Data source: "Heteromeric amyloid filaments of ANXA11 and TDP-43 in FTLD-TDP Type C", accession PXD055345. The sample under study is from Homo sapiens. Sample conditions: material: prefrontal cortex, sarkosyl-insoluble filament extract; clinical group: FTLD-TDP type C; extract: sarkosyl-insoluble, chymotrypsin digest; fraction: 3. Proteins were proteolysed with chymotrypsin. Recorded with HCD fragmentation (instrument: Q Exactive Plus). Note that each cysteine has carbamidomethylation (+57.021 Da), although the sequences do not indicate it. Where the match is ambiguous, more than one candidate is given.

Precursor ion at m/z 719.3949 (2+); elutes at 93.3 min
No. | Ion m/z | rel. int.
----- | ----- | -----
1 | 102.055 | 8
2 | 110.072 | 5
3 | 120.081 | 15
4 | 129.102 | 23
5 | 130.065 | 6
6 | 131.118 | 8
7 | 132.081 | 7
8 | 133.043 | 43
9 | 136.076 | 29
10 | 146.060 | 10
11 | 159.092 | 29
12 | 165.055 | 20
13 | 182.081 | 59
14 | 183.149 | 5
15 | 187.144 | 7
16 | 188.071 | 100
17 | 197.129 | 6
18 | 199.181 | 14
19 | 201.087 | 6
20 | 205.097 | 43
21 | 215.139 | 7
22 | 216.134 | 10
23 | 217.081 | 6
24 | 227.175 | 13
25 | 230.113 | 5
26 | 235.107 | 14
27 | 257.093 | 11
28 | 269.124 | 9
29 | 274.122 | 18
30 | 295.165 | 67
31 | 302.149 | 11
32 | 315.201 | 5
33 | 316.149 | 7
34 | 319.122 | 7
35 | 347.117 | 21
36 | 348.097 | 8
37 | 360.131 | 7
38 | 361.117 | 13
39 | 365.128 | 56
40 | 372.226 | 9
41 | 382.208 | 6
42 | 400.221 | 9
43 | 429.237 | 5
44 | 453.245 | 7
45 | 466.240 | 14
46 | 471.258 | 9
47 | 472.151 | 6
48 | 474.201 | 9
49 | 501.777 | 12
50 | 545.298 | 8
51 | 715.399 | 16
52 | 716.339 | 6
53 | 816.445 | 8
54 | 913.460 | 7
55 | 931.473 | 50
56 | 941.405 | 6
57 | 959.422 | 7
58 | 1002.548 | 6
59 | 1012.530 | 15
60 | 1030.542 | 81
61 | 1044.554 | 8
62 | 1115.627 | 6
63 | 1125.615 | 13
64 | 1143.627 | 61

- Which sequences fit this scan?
  SKVTEGLTDVILY, 99%

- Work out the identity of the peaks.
  182.081 (y1); 295.165 (y2); 216.134 (b2); 315.201 (b3); 545.298 (b5); 715.399 (b7); 816.445 (b8); 931.473 (b9); 466.240 (b9++); 1030.542 (b10); 1143.627 (b11); 913.460 (b9-H2O); 1012.530 (b10-H2O); 1125.615 (b11-H2O); 1002.548 (a10); 1115.627 (a11); 187.144 (int LT-CO); 197.129 (int LT-H2O); 199.181 (int IL-CO); 215.139 (int LT); 217.081 (int TD); 227.175 (int IL); 316.149 (int TDV); 429.237 (int LTDV); 102.055 (immonium E); 136.076 (immonium Y)
Likely interfering peptide: GATGLAQCAELCW (2+), giving 205.097 (y1); 230.113 (b3); 365.128 (y2); 400.221 (b5); 471.258 (b6); 959.422 (b10)